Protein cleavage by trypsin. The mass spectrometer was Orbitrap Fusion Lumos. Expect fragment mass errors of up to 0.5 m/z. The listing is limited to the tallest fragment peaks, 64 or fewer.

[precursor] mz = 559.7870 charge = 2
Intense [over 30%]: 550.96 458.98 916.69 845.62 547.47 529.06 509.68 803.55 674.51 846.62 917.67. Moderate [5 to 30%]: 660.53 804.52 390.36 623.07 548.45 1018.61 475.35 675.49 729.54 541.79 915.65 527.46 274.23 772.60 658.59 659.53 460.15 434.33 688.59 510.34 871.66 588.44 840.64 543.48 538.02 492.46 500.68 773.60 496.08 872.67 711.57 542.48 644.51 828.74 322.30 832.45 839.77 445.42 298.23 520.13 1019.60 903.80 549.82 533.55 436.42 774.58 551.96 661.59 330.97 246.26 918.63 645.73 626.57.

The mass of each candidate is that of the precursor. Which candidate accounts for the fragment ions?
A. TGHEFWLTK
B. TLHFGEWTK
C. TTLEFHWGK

C
b and y ions matched to peaks: 5 for A, 4 for B and 10 for C.

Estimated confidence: firm
Ions assigned: y(3) at 390.36 | y(4) at 527.46 | y(5) at 674.51 | y(6) at 803.55 | y(7) at 916.69 | y(7)(2+) at 458.98 | y(8)(2+) at 509.68 | b(4) at 445.42 | b(6) at 729.54 | b(7) at 915.65 | b(3)-H2O at 298.23 | b(6)-H2O at 711.57 | prec-H2O(2+) at 550.96 | y(5) isotope at 675.49 | y(6) isotope at 804.52 | y(7) isotope at 917.67